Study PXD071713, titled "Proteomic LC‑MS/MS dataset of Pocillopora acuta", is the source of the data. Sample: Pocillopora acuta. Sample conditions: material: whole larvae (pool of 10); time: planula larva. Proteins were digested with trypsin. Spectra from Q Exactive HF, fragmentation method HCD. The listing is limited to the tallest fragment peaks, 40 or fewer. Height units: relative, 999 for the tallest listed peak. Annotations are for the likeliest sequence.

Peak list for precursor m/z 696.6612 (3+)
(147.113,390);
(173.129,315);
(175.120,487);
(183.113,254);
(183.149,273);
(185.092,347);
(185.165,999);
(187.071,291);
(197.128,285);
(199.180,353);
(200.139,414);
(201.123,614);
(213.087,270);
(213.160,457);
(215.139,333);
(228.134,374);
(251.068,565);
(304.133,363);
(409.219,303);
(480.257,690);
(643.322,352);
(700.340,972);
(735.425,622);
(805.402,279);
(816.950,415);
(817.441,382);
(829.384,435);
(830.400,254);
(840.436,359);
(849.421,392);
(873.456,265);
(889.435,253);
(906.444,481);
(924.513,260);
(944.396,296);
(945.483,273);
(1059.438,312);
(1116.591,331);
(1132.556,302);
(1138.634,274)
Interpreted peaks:
700.340  y6
480.257  y4
175.120  y1
829.384  y7
200.139  a3
228.134  b3
643.322  y5
1059.438  y9
409.219  y3
Peptide candidates:
1. AGVYKLSFYDDEGYAAYR [confident, 99%]
Elemental formula: C97H134N22O30; Share of listed intensity explained: 27%; Precursor neutral mass: 2086.962 Da; Order not shown by the fragments: A1-V3, Y4-Y9, A16-Y17